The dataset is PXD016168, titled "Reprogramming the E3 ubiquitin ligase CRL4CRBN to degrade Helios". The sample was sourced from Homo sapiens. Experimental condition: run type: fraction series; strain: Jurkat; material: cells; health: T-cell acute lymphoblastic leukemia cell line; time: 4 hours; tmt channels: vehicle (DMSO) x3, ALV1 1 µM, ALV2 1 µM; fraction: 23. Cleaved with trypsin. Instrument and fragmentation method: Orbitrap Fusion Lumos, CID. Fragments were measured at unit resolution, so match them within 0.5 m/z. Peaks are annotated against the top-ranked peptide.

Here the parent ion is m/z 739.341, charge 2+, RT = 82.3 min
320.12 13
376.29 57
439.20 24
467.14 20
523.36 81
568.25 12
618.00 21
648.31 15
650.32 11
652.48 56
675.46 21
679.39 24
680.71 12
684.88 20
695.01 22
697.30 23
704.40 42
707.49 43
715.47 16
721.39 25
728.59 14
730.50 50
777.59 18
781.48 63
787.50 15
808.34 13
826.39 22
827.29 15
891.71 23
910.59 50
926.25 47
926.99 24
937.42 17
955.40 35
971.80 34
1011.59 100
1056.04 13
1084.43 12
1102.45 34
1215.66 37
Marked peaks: 376.29: y1 +K(+229.16), 523.36: y2 +F, 652.48: y3 +E, 781.48: y4 +E, 910.59: y5 +E, 1011.59: y6 +T, 1215.66: y8 +GF, 320.12: b3 +DM(+15.99)G, 467.14: b4 +F, 568.25: b5 +T, 697.30: b6 +E, 826.39: b7 +E, 955.40: b8 +E, 1102.45: b9 +F, 808.34: b7-H2O, 937.42: b8-H2O, 1084.43: b9-H2O, 439.20: a4, 730.50: prec-H2O 2+, 827.29: b7 isotope
Best match: DM(+15.99)GFTEEEFK(+229.16)
Estimated confidence: 99%
Modified residues: oxidation on M2 and a TMT 6/10/11-plex tag on K10 | Chemical formula: C62[13C]4H97N12[15N]O23S | Monoisotopic mass: 1476.6646 Da | Intensity explained: 62% | Bonds covered: 8 of 9 | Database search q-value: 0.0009 | Source protein: Adenosine deaminase (ADA, P00813) | Residues: 314-323 | Organism: Homo sapiens | Order not fixed by the main ion series: D1-M2